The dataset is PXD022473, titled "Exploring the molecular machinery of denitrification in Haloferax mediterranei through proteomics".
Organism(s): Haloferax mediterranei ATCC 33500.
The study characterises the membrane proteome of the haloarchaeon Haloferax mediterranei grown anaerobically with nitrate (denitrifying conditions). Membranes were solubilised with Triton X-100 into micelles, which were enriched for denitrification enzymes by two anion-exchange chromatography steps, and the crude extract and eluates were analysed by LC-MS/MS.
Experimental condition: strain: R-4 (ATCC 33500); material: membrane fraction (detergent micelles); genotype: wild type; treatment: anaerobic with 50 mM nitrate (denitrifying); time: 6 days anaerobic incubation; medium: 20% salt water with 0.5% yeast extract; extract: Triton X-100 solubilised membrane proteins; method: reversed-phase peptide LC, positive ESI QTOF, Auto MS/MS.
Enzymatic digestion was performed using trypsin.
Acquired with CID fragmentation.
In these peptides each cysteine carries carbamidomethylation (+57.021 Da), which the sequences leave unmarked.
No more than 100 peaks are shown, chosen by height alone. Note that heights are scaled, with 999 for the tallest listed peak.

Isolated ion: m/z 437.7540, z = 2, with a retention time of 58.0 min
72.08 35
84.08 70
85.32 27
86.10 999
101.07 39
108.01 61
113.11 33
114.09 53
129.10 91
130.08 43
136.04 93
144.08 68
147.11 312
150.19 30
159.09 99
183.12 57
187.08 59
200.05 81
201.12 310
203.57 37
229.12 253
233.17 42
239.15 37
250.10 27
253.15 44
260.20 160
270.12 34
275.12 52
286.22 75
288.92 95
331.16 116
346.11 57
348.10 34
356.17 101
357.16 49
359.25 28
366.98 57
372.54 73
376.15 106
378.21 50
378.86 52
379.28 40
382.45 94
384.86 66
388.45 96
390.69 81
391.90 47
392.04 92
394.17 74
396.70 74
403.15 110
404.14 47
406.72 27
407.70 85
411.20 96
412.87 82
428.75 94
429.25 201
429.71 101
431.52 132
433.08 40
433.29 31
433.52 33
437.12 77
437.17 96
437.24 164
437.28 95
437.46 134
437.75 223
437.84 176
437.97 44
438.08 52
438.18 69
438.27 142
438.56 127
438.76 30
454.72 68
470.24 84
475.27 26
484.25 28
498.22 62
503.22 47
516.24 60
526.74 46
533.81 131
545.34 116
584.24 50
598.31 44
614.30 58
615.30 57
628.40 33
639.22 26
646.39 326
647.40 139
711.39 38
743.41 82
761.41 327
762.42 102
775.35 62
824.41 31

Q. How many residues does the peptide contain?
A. A total of 7 residues.

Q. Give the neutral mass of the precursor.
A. By the relation M = (m/z − 1.00728) × 2, M is 873.493 Da.

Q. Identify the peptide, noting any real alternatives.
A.
- LDTWVIK	firm

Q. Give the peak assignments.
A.
ion	m/z
y1	147.11
y2	260.20
y4	545.34
y5	646.39
y6	761.41
b2	229.12
b4	516.24
y1-H2O	129.10
y1-NH3	130.08
y6-H2O	743.41
a2	201.12
prec-H2O^2	428.75
prec-NH3^2	429.25
prec^2	437.75
imm V	72.08
imm K-NH3	84.08
imm L/I	86.10
imm W	159.09
y6 13C	762.42

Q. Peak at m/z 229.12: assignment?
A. Identity of m/z 229.12: b2 - the first 2 residues (LD), charge 1+.

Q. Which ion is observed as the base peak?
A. m/z 86.10 = imm L/I; the immonium ion of leucine or isoleucine.